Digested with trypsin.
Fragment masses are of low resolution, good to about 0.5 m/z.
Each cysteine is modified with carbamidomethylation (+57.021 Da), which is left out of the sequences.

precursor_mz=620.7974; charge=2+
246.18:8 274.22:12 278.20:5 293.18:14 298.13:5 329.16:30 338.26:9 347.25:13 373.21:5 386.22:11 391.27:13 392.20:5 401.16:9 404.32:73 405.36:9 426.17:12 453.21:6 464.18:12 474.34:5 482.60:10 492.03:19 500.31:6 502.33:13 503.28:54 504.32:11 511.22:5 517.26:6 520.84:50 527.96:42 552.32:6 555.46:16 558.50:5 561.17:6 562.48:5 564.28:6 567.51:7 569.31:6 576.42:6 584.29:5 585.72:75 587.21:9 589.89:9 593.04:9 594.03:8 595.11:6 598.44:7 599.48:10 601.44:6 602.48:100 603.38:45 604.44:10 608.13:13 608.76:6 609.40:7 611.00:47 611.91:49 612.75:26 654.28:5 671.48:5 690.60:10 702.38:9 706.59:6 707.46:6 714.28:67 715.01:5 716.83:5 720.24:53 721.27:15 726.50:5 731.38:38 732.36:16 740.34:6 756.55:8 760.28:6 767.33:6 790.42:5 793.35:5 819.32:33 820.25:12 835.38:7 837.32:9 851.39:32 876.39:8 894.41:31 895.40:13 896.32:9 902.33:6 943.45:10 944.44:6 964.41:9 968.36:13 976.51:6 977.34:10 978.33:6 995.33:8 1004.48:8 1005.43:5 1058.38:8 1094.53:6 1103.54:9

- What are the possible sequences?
  EGCYEVVGTVK [very high]

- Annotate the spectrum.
  246.18 [y2 +VK], 404.32 [y4 +GT], 503.28 [y5 +V], 602.48 [y6 +V], 731.38 [y7 +E], 527.96 [y9(2+) +CY], 837.32 [b7], 995.33 [b9 +GT], 386.22 [y4-18], 720.24 [b6-18], 819.32 [b7-18], 876.39 [b8-18], 977.34 [b9-18], 329.16 [b3-18 or y3-18], 347.25 [y3 or b3], 894.41 [y8 or b8], 611.91 [p-18(2+)], 405.36 [y4 iso1], 504.32 [y5 iso1], 603.38 [y6 iso1], 721.27 [b6-18 iso1], 732.36 [y7 iso1], 820.25 [b7-18 iso1], 978.33 [b9-18 iso1]

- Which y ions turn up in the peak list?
  y2, y4, y5, y6, y7 and y9.